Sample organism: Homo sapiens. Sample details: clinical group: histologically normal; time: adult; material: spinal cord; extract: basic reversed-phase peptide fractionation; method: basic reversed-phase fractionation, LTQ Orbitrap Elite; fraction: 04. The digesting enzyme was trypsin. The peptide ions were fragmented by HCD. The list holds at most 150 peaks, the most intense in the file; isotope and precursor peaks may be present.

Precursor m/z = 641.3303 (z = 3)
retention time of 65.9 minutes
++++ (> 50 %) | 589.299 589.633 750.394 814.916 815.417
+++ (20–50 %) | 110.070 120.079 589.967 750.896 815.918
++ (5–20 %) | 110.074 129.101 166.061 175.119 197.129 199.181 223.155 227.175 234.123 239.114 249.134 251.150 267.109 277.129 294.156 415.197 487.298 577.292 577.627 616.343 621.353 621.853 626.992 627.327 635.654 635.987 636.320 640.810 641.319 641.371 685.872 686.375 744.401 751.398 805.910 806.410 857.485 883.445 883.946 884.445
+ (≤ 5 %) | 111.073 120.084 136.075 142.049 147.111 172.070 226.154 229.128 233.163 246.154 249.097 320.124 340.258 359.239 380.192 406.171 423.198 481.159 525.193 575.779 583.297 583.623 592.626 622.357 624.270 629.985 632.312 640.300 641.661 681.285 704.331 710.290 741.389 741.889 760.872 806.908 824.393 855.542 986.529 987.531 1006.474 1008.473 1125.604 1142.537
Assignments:
mz,ion
110.07,imm. H
111.07,imm. H isotope
129.10,a_1
175.12,y_1
229.13,y_2-NH3
239.11,internal-HE-CO
246.15,y_2
249.10,internal-HE-H2O
267.11,internal-HE
294.16,b_2
359.24,y_3
423.20,b_3
487.30,y_4
525.19,internal-HEEE
589.30,y_14+++
589.63,y_14+++ isotope
589.97,y_14+++ 2nd isotope
616.34,y_5
621.35,y_10++
621.85,y_10++ isotope
622.36,y_10++ 2nd isotope
635.65,parent-NH3+++
635.99,parent-NH3+++ isotope
636.32,parent-NH3+++ 2nd isotope
681.29,b_5
685.87,y_11++
686.38,y_11++ isotope
741.39,y_12-H2O++
741.89,y_12-H2O++ isotope
744.40,y_6
750.39,y_12++
750.90,y_12++ isotope
751.40,y_12++ 2nd isotope
805.91,y_13-H2O++
806.41,y_13-H2O++ isotope
806.91,y_13-H2O++ 2nd isotope
814.92,y_13++
815.42,y_13++ isotope
815.92,y_13++ 2nd isotope
857.49,y_7
883.45,y_14++
883.95,y_14++ isotope
884.45,y_14++ 2nd isotope
986.53,y_8
987.53,y_8 isotope
1125.60,y_9-NH3
Putative peptide: (+43.01)-IHEEEVRELQEQLAR
Confidence: 99%
Could also be: none
Calculated mass: 1920.9654 Da | Intensity explained: 76% | Order not fixed by the main ion series: V6-R7